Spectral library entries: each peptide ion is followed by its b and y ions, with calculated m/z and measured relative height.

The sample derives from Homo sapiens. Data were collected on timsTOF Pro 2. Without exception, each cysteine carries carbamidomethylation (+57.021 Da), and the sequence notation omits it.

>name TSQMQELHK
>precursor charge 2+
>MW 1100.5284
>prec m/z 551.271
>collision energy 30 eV
|m/z|Abund|annotation|
|:---|:---|:---|
|284.172|100|y2|
|526.298|45|y4|
|654.357|69|y5|
|705.287|78|b6|
|785.397|49|y6|
|818.371|93|b7|
|913.456|59|y7|
|955.430|39|b8|
END

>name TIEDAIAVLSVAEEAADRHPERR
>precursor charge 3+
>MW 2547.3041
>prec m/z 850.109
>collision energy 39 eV
|m/z|Abund|annotation|
|:---|:---|:---|
|215.139|52|b2|
|344.182|36|b3|
|459.209|30|b4|
|483.255|100|y7(2+)|
|530.246|52|b5|
|557.315|40|y4|
|643.330|31|b6|
|714.367|23|b7|
|811.903|17|y14(2+)|
|850.475|77|y6|
|868.445|27|y15(2+)|
|917.980|30|y16(2+)|
|926.519|27|b9|
|953.498|33|y17(2+)|
|1010.040|25|y18(2+)|
|1045.559|40|y19(2+)|
|1103.072|39|y20(2+)|
|1109.553|31|b21(2+)|
|1112.620|25|b11|
|1167.594|21|y21(2+)|
END

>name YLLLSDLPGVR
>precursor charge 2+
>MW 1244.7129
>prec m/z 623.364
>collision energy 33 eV
|m/z|Abund|annotation|
|:---|:---|:---|
|277.155|39|b2|
|390.239|47|b3|
|503.323|23|b4|
|541.346|37|y5|
|590.355|57|b5|
|656.373|46|y6|
|705.382|10|b6|
|743.405|100|y7|
|818.466|25|b7|
|856.489|69|y8|
|969.573|29|y9|
|1082.657|26|y10|
END

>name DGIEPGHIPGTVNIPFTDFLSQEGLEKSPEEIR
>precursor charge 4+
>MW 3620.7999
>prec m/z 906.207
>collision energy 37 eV
|m/z|Abund|annotation|
|:---|:---|:---|
|415.182|25|b4|
|512.235|27|b5|
|587.299|61|b12(2+)|
|644.320|50|b13(2+)|
|700.862|100|b14(2+)|
|1004.494|21|b19(2+)|
|1063.026|25|y18(2+)|
|1111.552|38|y19(2+)|
|1168.582|19|b22(2+)|
|1173.590|17|b12|
|1225.116|25|y21(2+)|
|1274.650|38|y22(2+)|
|1287.633|26|b13|
|1400.717|13|b14|
END

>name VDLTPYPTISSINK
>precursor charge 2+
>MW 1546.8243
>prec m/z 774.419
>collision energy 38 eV
|m/z|Abund|annotation|
|:---|:---|:---|
|328.187|47|b3|
|429.234|45|b4|
|461.272|27|y4|
|526.287|21|b5|
|548.304|42|y5|
|661.388|27|y6|
|689.350|25|b6|
|762.436|19|y7|
|859.488|40|y8|
|1022.552|16|y9|
|1087.567|11|b10|
|1119.604|100|y10|
|1174.599|18|b11|
|1220.652|25|y11|
|1333.736|11|y12|
|1448.763|10|y13|
END

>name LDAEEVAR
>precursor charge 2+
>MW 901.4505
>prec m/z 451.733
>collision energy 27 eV
|m/z|Abund|annotation|
|:---|:---|:---|
|229.118|33|b2|
|345.224|43|y3|
|429.198|29|b4|
|474.267|63|y4|
|603.310|81|y5|
|657.309|40|b6|
|674.347|59|y6|
|789.374|100|y7|
END

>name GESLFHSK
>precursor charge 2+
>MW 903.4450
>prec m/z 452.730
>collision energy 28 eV
|m/z|Abund|annotation|
|:---|:---|:---|
|274.103|43|b3|
|371.204|46|y3|
|518.272|72|y4|
|631.356|46|y5|
|671.315|17|b6|
|718.388|100|y6|
|758.347|43|b7|
|847.431|26|y7|
END